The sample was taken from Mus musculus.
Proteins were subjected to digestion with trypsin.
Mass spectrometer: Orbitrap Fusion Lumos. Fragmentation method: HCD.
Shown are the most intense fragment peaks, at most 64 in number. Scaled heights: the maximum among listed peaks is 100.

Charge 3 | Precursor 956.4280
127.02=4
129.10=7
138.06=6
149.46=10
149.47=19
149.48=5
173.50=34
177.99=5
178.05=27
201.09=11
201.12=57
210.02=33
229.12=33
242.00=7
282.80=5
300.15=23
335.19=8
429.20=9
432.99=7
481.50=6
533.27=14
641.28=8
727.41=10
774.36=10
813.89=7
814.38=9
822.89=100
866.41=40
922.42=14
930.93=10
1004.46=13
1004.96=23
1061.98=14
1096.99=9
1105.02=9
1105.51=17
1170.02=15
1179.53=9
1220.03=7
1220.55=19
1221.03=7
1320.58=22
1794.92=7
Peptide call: DIAETESNFESPPGNNEEKDESLTSK
Estimated probability: 90%
Other possibilities: nothing close
Monoisotopic mass: 2866.2628 Da | Error: -0.2 ppm | Matched intensity: 59% | Backbone bonds with an ion: 10 of 25 | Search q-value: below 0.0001 | Protein match: Inactive tyrosine-protein kinase PEAK1 (Peak1, Q69Z38) | Residues: 380-405 | Order not shown by the fragments: D1-I2, T5-E6, S7-N8, P13-L23, T24-K26
Fragment assignments:
ion	m/z
y1-H2O	129.10
internal AE	201.09
a2	201.12
b2	229.12
b3	300.15
y3	335.19
b4	429.20
b6-H2O	641.28
y14++	774.36
y15-H2O++	813.89
y15-NH3++	814.38
y15++	822.89
y16++	866.41
y17-NH3++	922.42
y17++	930.93
y18++	1004.46
y18++ isotope	1004.96
y20++	1105.02
y22++	1220.03
b12	1320.58